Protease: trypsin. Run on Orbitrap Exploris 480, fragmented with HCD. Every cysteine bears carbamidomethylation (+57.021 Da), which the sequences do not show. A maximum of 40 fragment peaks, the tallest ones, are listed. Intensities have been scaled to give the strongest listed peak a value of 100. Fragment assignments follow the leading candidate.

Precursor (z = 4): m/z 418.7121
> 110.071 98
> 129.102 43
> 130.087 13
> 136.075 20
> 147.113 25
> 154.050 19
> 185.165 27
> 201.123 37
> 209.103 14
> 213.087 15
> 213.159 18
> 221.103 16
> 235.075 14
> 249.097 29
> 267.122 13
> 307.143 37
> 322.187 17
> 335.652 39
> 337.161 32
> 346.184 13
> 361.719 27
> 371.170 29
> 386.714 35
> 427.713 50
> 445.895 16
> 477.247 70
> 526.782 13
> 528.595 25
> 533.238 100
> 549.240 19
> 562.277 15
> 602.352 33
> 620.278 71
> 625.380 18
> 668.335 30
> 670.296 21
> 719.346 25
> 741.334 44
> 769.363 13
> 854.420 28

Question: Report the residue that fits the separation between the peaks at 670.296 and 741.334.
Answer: Gap 71.038: alanine (A), residue mass 71.037.

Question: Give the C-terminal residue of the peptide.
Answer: Lysine [K].

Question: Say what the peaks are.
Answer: 147.11 is y1+ +K, 307.14 is y2+ +C, 533.24 is y4+ +PE, 267.12 is y4++, 670.30 is y5+ +H, 335.65 is y5++, 741.33 is y6+ +A, 371.17 is y6++, 854.42 is y7+ +L, 427.71 is y7++, 477.25 is y8++ +V, 526.78 is y9++ +V, 668.34 is y12++ +PDA, 445.90 is y12+++, 337.16 is b3+ +AQH, 549.24 is b5+ +PD, 620.28 is b6+ +A, 719.35 is b7+ +V, 129.10 is y1-H2O+, 130.09 is y1-NH3+, 185.17 is int(VL-CO), 209.10 is int(AH), 213.09 is int(PD), 213.16 is int(VL), 322.19 is int(LAH), 110.07 is imm H

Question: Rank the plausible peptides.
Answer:
1. AQHPDAVVLAHPECK - 99%

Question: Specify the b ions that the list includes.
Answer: b3, b5, b6 and b7.